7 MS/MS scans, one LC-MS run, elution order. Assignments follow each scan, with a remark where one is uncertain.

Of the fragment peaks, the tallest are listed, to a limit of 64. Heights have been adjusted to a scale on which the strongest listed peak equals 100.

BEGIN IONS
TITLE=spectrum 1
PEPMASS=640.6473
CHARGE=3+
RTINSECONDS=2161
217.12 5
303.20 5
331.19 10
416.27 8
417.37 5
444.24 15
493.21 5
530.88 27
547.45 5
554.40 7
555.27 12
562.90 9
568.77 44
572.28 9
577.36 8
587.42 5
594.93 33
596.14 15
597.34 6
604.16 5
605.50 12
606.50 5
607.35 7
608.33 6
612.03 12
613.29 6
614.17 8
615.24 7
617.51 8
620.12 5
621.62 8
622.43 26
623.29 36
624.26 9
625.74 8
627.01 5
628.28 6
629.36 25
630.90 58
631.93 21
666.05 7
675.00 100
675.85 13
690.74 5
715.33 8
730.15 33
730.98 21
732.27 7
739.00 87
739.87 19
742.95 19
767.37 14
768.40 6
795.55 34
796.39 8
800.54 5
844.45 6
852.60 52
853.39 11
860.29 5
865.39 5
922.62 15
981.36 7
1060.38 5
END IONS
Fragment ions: [(675.00, "y11++"), (739.00, "y12++"), (852.60, "y14++"), (795.55, "y13++"), (594.93, "y10++"), (530.88, "y9++ or y13+++"), (444.24, "b4+"), (767.37, "y6+"), (612.03, "y15+++"), (555.27, "b5-NH3+"), (331.19, "b3+"), (572.28, "b5+"), (416.27, "a4+"), (577.36, "b10++"), (715.33, "b6-NH3+"), (732.27, "b6+"), (768.40, "y6+ iso1"), (860.29, "b7+"), (217.12, "b2+"), (303.20, "a3+")]
Suggested sequence: SENLQC(+57.02)KPPVNSYQQK
Estimated probability: 0.90
Monoisotopic mass: 1918.9207 Da

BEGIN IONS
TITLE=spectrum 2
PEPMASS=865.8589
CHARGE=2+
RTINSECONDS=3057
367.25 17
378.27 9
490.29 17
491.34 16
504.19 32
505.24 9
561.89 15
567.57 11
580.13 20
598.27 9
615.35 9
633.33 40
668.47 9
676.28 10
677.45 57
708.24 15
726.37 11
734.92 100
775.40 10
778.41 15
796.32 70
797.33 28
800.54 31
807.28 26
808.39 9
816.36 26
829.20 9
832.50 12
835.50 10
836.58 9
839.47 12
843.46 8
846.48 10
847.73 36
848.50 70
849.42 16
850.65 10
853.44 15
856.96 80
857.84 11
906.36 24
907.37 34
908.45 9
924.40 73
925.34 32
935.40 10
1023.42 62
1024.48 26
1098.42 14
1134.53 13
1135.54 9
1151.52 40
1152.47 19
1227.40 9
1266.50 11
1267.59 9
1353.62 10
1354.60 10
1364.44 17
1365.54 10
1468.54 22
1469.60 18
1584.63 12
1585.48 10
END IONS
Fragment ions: [(734.92, "y12++"), (856.96, "p-H2O++"), (924.40, "y7+"), (796.32, "y6+"), (1023.42, "y8+"), (677.45, "y11++"), (633.33, "y5+"), (1151.52, "y9+"), (907.37, "y7-NH3+ or a8+"), (925.34, "y7+ iso1"), (504.19, "y4+"), (800.54, "y13++"), (797.33, "y6+ iso1"), (1024.48, "y8+ iso1"), (807.28, "b7+"), (906.36, "y7-H2O+"), (1468.54, "y12+"), (580.13, "b5+"), (1152.47, "y9+ iso1"), (1469.60, "y12+ iso1"), (1364.44, "b11+"), (367.25, "y3+"), (708.24, "b6+"), (778.41, "y6-H2O+"), (1098.42, "b9+"), (1134.53, "y9-NH3+"), (1584.63, "b13+"), (1266.50, "y10+"), (1365.54, "b11+ iso1"), (1353.62, "y11+"), (1354.60, "y11+ iso1"), (1585.48, "b13+ iso1"), (935.40, "b8+"), (808.39, "b7+ iso1"), (505.24, "y4+ iso1"), (1267.59, "y10+ iso1"), (1135.54, "y9-NH3+ iso1"), (1227.40, "b10+")]
Suggested sequence: MMDSDQVQYEHGYK
Estimated probability: 0.99
Monoisotopic mass: 1729.7076 Da; Species: Magallana gigas

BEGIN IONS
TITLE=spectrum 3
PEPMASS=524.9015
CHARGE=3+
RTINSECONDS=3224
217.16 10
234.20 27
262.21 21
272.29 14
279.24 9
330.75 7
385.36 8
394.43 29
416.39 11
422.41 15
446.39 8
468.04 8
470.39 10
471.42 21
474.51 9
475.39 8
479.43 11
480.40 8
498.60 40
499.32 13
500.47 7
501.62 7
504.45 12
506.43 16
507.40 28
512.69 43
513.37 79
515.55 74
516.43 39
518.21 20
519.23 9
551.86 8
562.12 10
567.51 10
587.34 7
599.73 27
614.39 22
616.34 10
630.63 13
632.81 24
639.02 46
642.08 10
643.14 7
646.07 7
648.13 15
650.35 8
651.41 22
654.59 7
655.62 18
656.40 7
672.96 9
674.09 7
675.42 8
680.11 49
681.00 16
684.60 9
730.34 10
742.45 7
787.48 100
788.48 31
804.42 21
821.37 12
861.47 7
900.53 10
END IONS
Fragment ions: [(614.39, "y5+"), (651.41, "b11++"), (422.41, "y7++"), (648.13, "y11++"), (272.29, "y2+"), (499.32, "y4+"), (416.39, "b7++"), (479.43, "y8++"), (616.34, "b5+"), (730.34, "b6+"), (279.24, "b2+"), (551.86, "y9-H2O++"), (385.36, "y3+"), (742.45, "y6+")]
Suggested sequence: YDSSYNTQDNLPR
Estimated probability: 0.90
Monoisotopic mass: 1571.6852 Da

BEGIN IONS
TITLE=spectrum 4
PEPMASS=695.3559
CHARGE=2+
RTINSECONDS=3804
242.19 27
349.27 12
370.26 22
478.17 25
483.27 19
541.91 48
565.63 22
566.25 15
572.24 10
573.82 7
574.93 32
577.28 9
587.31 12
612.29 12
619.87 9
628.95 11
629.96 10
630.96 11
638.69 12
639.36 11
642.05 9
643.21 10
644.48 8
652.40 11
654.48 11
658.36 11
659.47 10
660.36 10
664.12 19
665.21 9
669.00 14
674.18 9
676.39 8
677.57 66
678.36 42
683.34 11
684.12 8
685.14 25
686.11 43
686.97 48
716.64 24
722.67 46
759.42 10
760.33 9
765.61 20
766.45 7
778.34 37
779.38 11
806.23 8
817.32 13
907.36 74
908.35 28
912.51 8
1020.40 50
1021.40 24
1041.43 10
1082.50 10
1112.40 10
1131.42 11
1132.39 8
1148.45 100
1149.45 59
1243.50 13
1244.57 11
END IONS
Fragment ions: [(1148.45, "y10+"), (907.36, "y8+"), (1149.45, "y10+ iso1"), (1020.40, "y9+"), (686.11, "p-H2O++"), (778.34, "y7+"), (574.93, "y10++"), (908.35, "y8+ iso1"), (242.19, "b2+"), (478.17, "y4+"), (1021.40, "y9+ iso1"), (370.26, "b3+"), (664.12, "y6+"), (483.27, "b4+"), (1243.50, "b11+"), (349.27, "y3+"), (612.29, "b5+"), (1244.57, "b11+ iso1"), (779.38, "y7+ iso1"), (1041.43, "b9+"), (1112.40, "b10+"), (577.28, "y5+"), (665.21, "y6+ iso1"), (912.51, "b8+")]
Suggested sequence: LQQIENSVEAMK
Estimated probability: 0.99
Monoisotopic mass: 1388.6970 Da; Species: Magallana gigas

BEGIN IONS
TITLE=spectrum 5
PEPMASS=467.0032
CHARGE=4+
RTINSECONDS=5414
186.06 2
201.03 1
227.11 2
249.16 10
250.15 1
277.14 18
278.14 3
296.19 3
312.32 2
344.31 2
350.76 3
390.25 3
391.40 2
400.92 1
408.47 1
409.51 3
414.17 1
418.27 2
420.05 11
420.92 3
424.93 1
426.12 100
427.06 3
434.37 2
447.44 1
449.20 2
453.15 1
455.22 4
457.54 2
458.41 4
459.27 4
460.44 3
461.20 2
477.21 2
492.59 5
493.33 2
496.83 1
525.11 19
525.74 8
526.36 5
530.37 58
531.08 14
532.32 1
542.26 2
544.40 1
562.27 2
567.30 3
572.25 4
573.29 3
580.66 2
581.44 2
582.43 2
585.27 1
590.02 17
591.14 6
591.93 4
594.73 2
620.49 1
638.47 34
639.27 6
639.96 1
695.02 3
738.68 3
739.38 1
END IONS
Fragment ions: [(426.12, "y11+++"), (530.37, "y14+++"), (638.47, "y11++"), (277.14, "b2+"), (590.02, "y10++"), (420.05, "y11-H2O+++"), (249.16, "a2+"), (525.74, "y9++"), (390.25, "b3+"), (695.02, "y12++"), (738.68, "y13++")]
Suggested sequence: FEISLPEGVKPNLEHR
Estimated probability: 0.99
Monoisotopic mass: 1863.9843 Da

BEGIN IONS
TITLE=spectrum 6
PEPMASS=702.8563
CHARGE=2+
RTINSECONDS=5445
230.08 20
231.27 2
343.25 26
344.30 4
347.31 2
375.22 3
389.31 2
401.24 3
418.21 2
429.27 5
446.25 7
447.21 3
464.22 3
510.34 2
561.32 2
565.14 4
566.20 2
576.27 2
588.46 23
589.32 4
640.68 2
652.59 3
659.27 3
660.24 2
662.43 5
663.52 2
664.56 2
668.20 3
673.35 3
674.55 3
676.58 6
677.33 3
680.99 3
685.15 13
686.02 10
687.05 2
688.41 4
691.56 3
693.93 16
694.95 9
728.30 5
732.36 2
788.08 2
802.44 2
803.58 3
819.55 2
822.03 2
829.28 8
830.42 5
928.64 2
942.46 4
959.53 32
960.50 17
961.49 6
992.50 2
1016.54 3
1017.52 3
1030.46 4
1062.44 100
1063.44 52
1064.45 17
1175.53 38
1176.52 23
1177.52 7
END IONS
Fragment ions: [(1062.44, "y8+"), (1063.44, "y8+ iso1"), (1175.53, "y9+"), (343.25, "b3+"), (1176.52, "y9+ iso1"), (588.46, "y9++"), (230.08, "b2+"), (693.93, "p-H2O++"), (1030.46, "a8+"), (673.35, "y5+"), (347.31, "y3+"), (510.34, "y4+"), (732.36, "b6+"), (802.44, "y6+")]
Suggested sequence: TQLPYEYYSLK
Estimated probability: 0.99
Monoisotopic mass: 1403.6973 Da; Species: Magallana gigas

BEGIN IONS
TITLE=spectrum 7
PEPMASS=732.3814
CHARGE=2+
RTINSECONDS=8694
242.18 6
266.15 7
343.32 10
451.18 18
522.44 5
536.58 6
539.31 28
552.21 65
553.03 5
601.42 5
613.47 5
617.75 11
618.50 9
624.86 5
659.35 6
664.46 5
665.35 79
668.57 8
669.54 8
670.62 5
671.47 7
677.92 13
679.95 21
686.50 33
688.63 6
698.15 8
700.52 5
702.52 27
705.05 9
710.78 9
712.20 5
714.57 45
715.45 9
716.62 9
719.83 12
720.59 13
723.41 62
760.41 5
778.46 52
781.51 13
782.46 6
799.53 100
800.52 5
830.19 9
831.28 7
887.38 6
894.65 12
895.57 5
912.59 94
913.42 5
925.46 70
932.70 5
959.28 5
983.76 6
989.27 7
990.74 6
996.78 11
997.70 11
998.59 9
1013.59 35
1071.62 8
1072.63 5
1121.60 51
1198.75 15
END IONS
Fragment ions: [(799.53, "b7+"), (912.59, "b8+"), (665.35, "y6+"), (552.21, "y5+"), (723.41, "p-H2O++"), (778.46, "y7+"), (1121.60, "y10+"), (686.50, "b6+"), (781.51, "b7-H2O+"), (894.65, "b8-H2O+"), (343.32, "b3+"), (668.57, "y12++ or b6-H2O+"), (242.18, "b2+"), (800.52, "b7+ iso1"), (760.41, "y7-H2O+"), (913.42, "b8+ iso1"), (553.03, "y5+ iso1")]
Suggested sequence: QLTDMPLLSFGNK
Estimated probability: 0.65
Alternatives: QLTDMPLSLFGNK (confidence 0.10); anything else (confidence 0.25)
Two adjacent residues could be the other way round.

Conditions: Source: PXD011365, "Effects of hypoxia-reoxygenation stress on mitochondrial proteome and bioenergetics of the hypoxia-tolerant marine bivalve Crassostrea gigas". This sample is of Magallana gigas origin. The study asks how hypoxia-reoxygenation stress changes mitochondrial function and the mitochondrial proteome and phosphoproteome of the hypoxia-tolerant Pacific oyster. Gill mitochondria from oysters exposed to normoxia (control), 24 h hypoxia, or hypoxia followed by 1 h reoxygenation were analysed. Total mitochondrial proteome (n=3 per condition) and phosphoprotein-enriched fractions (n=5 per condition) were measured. Experimental condition: material: gill mitochondria; extract: phosphoprotein-enriched mitochondrial proteins. Digest: trypsin. The spectra were recorded with CID fragmentation. Low-resolution MS/MS; allow 0.5 m/z on fragment masses.